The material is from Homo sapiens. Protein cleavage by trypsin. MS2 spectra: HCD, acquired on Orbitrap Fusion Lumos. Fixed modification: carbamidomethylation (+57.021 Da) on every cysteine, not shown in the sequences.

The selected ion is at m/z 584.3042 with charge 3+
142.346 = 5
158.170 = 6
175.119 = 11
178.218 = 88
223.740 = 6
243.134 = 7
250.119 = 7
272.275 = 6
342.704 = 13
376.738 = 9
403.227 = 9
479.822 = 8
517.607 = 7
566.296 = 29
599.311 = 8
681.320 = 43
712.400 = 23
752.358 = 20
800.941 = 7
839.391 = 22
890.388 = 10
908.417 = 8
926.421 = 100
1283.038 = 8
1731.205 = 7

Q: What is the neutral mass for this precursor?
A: 1749.891 Da; that is (m/z − 1.00728) times 3.

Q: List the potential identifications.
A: IEK(gg)NILSSADYVER - 0.99

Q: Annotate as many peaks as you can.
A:
  175.119 y1
  403.227 y3
  566.296 y4
  681.320 y5
  752.358 y6
  839.391 y7
  926.421 y8
  243.134 b2
  599.311 b4
  712.400 b5
  908.417 y8-18